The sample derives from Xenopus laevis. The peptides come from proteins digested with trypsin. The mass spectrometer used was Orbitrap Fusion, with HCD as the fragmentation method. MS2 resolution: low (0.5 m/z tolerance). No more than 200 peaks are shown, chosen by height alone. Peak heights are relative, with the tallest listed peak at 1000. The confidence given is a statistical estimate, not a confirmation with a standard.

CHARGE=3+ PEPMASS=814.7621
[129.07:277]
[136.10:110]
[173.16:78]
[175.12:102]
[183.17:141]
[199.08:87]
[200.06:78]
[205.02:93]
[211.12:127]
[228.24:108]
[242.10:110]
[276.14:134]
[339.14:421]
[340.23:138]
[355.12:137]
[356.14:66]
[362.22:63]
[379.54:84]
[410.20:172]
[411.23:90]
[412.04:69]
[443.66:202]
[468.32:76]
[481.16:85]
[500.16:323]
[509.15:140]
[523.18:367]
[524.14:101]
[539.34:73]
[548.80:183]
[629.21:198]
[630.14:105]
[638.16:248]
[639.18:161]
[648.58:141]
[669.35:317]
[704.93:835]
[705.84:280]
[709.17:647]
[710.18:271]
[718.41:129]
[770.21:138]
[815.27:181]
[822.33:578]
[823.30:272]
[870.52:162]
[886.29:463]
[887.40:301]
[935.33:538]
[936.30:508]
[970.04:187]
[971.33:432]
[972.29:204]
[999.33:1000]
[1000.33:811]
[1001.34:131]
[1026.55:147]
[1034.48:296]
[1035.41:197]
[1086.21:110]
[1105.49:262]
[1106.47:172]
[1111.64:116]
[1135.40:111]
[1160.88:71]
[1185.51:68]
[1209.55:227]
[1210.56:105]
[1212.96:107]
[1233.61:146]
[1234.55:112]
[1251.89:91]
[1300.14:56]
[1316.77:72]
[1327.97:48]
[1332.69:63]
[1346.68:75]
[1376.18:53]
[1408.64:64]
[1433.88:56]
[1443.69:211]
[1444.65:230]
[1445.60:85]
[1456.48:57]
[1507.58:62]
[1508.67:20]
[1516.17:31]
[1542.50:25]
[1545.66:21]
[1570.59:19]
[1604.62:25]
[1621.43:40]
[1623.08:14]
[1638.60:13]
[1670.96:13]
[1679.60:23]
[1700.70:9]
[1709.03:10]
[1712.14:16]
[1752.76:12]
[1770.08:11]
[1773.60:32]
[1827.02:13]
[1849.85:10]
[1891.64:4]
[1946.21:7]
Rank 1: RGTGGAEEQLPLQAVLIADSFNR (0.99)
Modifications: none | Molecular formula: C105H172N32O35 | Share of listed intensity explained: 61% | Bond coverage: 15 of 22 | Protein match: Translation initiation factor eIF2B subunit epsilon (eif2b5.S, A0A974CRK6) | Residues: 9-31 | Residues the ladder does not order: R1-A6, S20-N22
Fragment assignments:
129.07: a1
175.12: y1
355.12: b4-NH3 or y6(2+)
379.54: b8(2+)
443.66: b9(2+)
468.32: y8(2+)
500.16: b6
523.18: y4
524.14: y4 13C
548.80: b11(2+)
629.21: b7
630.14: b7 13C
638.16: y5
669.35: b13(2+)
704.93: b14(2+)
709.17: y6
710.18: y6 13C
822.33: y7
823.30: y7 13C
886.29: b9
887.40: b9 13C
935.33: y8
999.33: b10
1000.33: b10 13C
1034.48: y9
1035.41: y9 13C
1105.49: y10
1106.47: y10 13C
1209.55: b12
1210.56: b12 13C
1233.61: y11
1234.55: y11 13C
1346.68: y12
1408.64: b14
1443.69: y13
1444.65: y13 13C
1507.58: b15
1508.67: b15 13C